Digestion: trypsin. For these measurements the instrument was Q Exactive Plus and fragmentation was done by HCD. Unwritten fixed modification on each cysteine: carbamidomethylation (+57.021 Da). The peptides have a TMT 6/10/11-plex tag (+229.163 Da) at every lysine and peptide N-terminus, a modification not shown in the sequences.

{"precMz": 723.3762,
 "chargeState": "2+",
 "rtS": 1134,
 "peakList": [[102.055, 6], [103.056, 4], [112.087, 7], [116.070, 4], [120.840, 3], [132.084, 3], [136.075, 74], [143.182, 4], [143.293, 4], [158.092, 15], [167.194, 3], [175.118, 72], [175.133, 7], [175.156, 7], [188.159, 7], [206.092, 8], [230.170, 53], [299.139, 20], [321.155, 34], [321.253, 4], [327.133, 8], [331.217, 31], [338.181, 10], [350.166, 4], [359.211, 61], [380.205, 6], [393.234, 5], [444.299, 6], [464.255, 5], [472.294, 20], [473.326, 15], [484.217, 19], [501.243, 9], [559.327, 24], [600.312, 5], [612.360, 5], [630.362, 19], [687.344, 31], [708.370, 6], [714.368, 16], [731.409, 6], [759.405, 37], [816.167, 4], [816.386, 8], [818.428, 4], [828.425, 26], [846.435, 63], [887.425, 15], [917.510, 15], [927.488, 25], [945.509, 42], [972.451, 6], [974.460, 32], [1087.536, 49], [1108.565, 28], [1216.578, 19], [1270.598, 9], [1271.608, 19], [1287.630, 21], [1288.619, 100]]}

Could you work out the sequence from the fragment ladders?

Precursor m/z = 723.3762, charge = 2+, neutral mass = 1444.738 Da.

Series: y; read from: C-terminus; start: water plus a proton (19.018):
y1 175.118: +156.100 = R
y2 338.181: +163.063 = Y
y3 501.243: +163.062 = Y
y4 600.312: +99.069 = V
y5 687.344: +87.032 = S
y6 816.386: +129.042 = E
y7 887.425: +71.039 = A
y8 974.460: +87.035 = S
y9 1087.536: +113.076 = L/I
The gap from the last y ion to the whole peptide (MH+) is 358.21, which corresponds to E with the terminal +229.16

Reading the b ions from the N-terminus, with a proton (1.007) as the start:
b1 359.211: +358.204 = E with the terminal +229.16
b2 472.294: +113.083 = L/I
b3 559.327: +87.033 = S
b4 630.362: +71.035 = A
b5 759.405: +129.043 = E
b6 846.435: +87.030 = S
b7 945.509: +99.074 = V
b8 1108.565: +163.056 = Y
From the final b ion to the full peptide (MH+, water subtracted): 319.17 = a gap, perhaps R + Y

Match = ELSAESVYYR, mass (calc.) = 1444.740 Da. These steps cannot tell L from I.

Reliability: 99%
Peak identities:
| m/z | ion |
|---|---|
| 102.055 | immonium E |
| 112.087 | immonium R-17 |
| 136.075 | immonium Y |
| 158.092 | y1-17 |
| 175.118 | y1 |
| 230.170 | tag ion |
| 299.139 | int. YY-28 |
| 321.155 | y2-17 |
| 327.133 | int. YY |
| 331.217 | a1 |
| 338.181 | y2 |
| 359.211 | b1 |
| 444.299 | a2 |
| 472.294 | b2 |
| 484.217 | y3-17 |
| 501.243 | y3 |
| 559.327 | b3 |
| 600.312 | y4 |
| 630.362 | b4 |
| 687.344 | y5 |
| 714.368 | p-18^2 |
| 731.409 | a5 |
| 759.405 | b5 |
| 816.386 | y6 |
| 828.425 | b6-18 |
| 846.435 | b6 |
| 887.425 | y7 |
| 917.510 | a7 |
| 927.488 | b7-18 |
| 945.509 | b7 |
| 974.460 | y8 |
| 1087.536 | y9 |
| 1108.565 | b8 |